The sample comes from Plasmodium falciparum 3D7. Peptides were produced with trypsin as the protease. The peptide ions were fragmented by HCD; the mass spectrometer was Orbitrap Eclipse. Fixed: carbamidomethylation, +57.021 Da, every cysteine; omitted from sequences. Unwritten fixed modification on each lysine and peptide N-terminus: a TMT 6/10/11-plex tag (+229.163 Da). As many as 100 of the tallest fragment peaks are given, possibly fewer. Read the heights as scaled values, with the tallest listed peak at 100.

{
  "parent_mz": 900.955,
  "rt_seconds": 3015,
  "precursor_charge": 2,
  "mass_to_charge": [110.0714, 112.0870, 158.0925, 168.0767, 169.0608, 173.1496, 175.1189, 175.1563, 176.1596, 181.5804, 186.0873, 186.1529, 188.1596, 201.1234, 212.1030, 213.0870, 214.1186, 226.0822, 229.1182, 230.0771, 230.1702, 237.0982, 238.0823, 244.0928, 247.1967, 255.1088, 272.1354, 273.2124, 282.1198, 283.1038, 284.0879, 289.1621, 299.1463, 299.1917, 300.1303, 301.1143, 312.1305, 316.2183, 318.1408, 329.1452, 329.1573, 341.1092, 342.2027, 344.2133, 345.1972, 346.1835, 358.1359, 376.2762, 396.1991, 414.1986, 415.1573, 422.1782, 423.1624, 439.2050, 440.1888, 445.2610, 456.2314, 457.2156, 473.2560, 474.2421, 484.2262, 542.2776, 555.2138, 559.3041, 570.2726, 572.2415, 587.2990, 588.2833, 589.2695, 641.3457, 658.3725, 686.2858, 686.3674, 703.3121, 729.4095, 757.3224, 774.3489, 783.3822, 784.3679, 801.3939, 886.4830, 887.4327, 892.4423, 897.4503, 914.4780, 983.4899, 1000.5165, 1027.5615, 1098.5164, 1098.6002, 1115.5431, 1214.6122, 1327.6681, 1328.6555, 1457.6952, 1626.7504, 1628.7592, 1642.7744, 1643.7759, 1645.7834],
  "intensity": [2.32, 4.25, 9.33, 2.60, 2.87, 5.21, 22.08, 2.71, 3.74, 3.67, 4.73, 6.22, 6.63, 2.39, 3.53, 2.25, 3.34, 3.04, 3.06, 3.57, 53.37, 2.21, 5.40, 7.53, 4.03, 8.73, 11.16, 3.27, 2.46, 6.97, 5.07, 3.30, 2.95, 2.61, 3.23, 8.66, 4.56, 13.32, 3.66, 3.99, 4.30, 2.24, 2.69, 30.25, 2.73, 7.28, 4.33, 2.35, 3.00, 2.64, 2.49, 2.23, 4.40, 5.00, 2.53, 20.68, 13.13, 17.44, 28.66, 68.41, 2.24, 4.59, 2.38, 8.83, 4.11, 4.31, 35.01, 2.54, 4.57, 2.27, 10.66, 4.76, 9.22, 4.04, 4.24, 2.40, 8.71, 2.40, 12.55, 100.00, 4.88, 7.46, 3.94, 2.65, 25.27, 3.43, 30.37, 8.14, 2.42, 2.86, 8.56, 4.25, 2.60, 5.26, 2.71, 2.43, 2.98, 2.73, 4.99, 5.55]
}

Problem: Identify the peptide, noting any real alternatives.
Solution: NENVDIIANDQGNR (prob. 99%)

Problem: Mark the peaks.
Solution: immonium R-NH3 = 112.0870, y1-NH3 = 158.0925, y1 = 175.1189, internal-AN = 186.0873, internal-DI-CO = 201.1234, internal-NV = 214.1186, internal-EN-H2O = 226.0822, internal-DI = 229.1182, internal-ND = 230.0771, cleaved tag = 230.1702, internal-EN = 244.0928, y2-NH3 = 272.1354, y2 = 289.1621, internal-QGN = 300.1303, internal-AND = 301.1143, a1 = 316.2183, internal-NVD = 329.1452, y3-NH3 = 329.1573, internal-DII = 342.2027, b1 = 344.2133, y3 = 346.1835, internal-NDQ = 358.1359, internal-IAND = 414.1986, internal-NDQG = 415.1573, a2 = 445.2610, b2-NH3 = 456.2314, y4-NH3 = 457.2156, b2 = 473.2560, y4 = 474.2421, a3 = 559.3041, b3-NH3 = 570.2726, y5-NH3 = 572.2415, b3 = 587.2990, y5 = 589.2695, a4 = 658.3725, y6-NH3 = 686.2858, b4 = 686.3674, y6 = 703.3121, y7-NH3 = 757.3224, y7 = 774.3489, b5-H2O = 783.3822, b5-NH3 = 784.3679, b5 = 801.3939, a6 = 886.4830, y8 = 887.4327, precursor-NH3++ = 892.4423, b6-NH3 = 897.4503, b6 = 914.4780, y9-NH3 = 983.4899, y9 = 1000.5165, b7 = 1027.5615, y10-NH3 = 1098.5164, b8 = 1098.6002, y10 = 1115.5431, y11 = 1214.6122, b10 = 1327.6681, y12 = 1328.6555, y13 = 1457.6952

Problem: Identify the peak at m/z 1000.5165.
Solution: m/z 1000.5165 corresponds to y9, i.e. the last 9 residues (IIANDQGNR), charge 1+.

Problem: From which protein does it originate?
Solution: Heat shock 70 kDa protein (P11144), residues 34 to 47.

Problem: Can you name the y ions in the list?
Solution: y1, y2, y3, y4, y5, y6, y7, y8, y9, y10, y11, y12 and y13.

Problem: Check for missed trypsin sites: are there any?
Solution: It has none.